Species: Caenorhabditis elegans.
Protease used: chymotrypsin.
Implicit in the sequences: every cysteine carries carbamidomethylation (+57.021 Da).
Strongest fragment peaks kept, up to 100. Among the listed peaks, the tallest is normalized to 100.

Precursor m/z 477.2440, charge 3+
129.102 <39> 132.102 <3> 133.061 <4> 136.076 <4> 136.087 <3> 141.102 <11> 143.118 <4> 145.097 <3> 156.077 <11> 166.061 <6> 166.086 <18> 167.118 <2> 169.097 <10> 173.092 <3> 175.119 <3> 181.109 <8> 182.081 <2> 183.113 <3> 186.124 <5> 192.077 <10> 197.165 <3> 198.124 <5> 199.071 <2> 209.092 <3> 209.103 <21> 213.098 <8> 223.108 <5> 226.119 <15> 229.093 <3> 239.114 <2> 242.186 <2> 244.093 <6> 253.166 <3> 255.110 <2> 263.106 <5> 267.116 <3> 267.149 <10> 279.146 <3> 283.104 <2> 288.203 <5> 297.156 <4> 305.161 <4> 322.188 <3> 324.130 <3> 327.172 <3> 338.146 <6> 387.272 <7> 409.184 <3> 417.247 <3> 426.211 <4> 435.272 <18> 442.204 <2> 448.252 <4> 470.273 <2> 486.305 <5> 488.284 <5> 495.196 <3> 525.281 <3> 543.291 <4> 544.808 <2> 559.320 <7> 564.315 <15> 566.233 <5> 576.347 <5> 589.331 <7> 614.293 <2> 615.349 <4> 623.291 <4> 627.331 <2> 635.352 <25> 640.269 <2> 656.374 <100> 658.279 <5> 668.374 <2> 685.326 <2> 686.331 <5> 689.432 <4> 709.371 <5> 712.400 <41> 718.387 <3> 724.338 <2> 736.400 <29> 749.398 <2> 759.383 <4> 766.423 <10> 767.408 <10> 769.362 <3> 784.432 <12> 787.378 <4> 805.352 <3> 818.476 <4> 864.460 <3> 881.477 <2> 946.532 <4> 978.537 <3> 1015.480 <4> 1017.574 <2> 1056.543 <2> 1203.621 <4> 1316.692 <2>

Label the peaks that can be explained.
166.086 (y1+), 181.109 (a2+), 209.103 (b2+), 229.093 (NGG internal), 255.110 (b5++), 305.161 (y2-NH3+), 322.188 (y2+), 338.146 (b3+), 435.272 (y3+), 470.273 (AEIR internal), 564.315 (y4+), 566.233 (b6+), 635.352 (y5+), 718.387 (y6-H2O+), 736.400 (y6+), 978.537 (y9+), 1203.621 (y11-H2O+)

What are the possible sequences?
AHENGGKTAEIRF
Probability correct: 99%
Other possibilities: none